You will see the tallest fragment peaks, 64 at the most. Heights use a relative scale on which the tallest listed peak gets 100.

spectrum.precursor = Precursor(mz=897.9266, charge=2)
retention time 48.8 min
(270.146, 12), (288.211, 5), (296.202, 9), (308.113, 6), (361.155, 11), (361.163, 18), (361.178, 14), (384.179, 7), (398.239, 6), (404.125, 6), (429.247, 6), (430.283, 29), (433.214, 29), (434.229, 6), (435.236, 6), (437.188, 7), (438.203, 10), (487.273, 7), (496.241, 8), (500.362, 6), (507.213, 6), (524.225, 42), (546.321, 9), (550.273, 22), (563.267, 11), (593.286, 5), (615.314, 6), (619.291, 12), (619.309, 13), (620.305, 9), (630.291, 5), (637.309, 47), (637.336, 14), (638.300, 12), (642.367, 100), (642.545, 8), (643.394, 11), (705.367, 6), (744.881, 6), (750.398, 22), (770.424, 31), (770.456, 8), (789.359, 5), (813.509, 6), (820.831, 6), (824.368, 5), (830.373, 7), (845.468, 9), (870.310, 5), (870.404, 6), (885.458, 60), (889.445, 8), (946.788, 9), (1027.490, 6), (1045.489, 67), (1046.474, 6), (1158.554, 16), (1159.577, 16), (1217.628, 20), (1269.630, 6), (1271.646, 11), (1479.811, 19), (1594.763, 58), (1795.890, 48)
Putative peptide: SLC(cam)YLLC(cam)DQPDAALR, 0.99
Modified residues: carbamidomethylation on C3 and carbamidomethylation on C7 | Molecular formula: C76H123N21O25S2 | Calculated mass: 1793.8440 Da | Bond coverage: 10 of 14 | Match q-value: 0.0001 | Precursor neutral mass: 1793.839 Da | Stretches of unproven order: S1-L2, P10-D11, L14-R15
Matched peaks: y2 = 288.21 | b3 = 361.16 | y4 = 430.28 | y8-18^2+ = 434.23 | b4 = 524.23 | b5-18 = 619.29 | b5 = 637.31 | y6 = 642.37 | b6 = 750.40 | y7 = 770.42 | y13-17^2+ = 789.36 | y8 = 885.46 | y9-18 = 1027.49 | y9 = 1045.49 | y10 = 1158.55 | y11 = 1271.65 | y13 = 1594.76

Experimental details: Sampled organism(s): Arabidopsis thaliana. Experimental condition: material: seedlings; time: 10 days; extract: anti-GFP immunoprecipitation. Proteolysis was carried out with trypsin. Instrument: timsTOF Pro; fragmentation: CID.